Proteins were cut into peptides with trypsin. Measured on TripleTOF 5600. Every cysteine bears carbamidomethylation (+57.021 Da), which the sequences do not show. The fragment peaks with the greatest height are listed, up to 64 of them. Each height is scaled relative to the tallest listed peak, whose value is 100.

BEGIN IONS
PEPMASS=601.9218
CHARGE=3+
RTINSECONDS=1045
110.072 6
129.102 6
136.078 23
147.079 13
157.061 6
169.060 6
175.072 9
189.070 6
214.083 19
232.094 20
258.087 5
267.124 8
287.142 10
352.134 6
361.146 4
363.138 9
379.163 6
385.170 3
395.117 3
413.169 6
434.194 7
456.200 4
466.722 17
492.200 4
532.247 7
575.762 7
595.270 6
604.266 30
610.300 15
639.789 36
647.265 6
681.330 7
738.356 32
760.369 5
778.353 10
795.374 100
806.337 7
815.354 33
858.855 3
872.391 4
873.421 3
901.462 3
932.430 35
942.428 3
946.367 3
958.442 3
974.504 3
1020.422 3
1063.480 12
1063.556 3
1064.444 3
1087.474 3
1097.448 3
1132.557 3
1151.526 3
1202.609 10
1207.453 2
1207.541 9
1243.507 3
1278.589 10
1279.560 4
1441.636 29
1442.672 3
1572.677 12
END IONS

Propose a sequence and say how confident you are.
- SSGMYAGSMHGGAGGYGTR, 99%

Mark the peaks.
{"110.07": "imm. H", "136.08": "imm. Y", "147.08": "a2", "157.06": "b2-H2O", "175.07": "b2", "189.07": "internal GM", "214.08": "b3-H2O", "232.09": "b3", "352.13": "internal GMY", "363.14": "b4", "379.16": "internal YAGS", "466.72": "y10^2+", "532.25": "y11^2+", "575.76": "y12^2+", "595.27": "y13-H2O^2+", "604.27": "y13^2+", "610.30": "y6", "639.79": "y14^2+", "681.33": "y7", "738.36": "y8", "778.35": "y9-NH3", "795.37": "y9", "806.34": "y17-H2O^2+", "815.35": "y17^2+", "858.86": "y18^2+", "932.43": "y10", "1063.48": "y11", "1207.54": "y13", "1278.59": "y14", "1441.64": "y15", "1572.68": "y16"}

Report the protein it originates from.
Keratin 91 (krt91, A0A8C1PWD6), residues 35 to 53.

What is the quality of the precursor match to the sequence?
The theoretical m/z is 601.9228, which gives an error of -1.6 ppm.

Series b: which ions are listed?
b2, b3 and b4.

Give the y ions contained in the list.
y6, y7, y8, y9, y10, y11, y12, y13, y14, y15, y16, y17 and y18.